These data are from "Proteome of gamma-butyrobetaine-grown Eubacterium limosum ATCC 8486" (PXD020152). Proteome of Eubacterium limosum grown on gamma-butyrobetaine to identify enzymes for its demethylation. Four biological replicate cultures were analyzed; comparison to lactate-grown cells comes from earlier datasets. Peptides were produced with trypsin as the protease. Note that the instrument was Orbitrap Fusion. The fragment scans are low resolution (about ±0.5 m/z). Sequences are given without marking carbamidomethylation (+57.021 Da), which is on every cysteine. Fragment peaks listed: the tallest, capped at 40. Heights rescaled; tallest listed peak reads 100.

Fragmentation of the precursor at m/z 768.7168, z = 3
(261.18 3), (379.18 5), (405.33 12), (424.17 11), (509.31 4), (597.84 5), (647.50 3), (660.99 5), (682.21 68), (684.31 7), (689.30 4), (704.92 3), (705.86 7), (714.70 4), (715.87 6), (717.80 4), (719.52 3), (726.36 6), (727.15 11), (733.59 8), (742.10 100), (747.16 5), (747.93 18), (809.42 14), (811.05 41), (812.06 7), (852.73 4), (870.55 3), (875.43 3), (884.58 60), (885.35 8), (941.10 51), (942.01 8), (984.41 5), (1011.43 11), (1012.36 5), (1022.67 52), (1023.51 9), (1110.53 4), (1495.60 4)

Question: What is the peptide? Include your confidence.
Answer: FLYIM[Oxidation]GENPLVSDPNTNHVK [confident]

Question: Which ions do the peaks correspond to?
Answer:
| m/z | ion |
|---|---|
| 809.42 | y7 |
| 405.33 | y7^2+ |
| 1011.43 | y9 |
| 1110.53 | y10 |
| 660.99 | y12^2+ |
| 717.80 | y13^2+ |
| 811.05 | y15^2+ |
| 884.58 | y16^2+ |
| 941.10 | y17^2+ |
| 1022.67 | y18^2+ |
| 682.21 | y18^3+ |
| 261.18 | b2 |
| 424.17 | b3 |
| 684.31 | b5 |
| 870.55 | b7 |
| 984.41 | b8 |
| 597.84 | b10^2+ |
| 647.50 | b11^2+ |
| 1495.60 | b13 |
| 875.43 | y16-18^2+ |
| 509.31 | a4 |
| 1012.36 | y9 M+1 |

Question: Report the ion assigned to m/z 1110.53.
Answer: The peak at m/z 1110.53 belongs to y10, i.e. the last 10 residues (VSDPNTNHVK), charge 1+.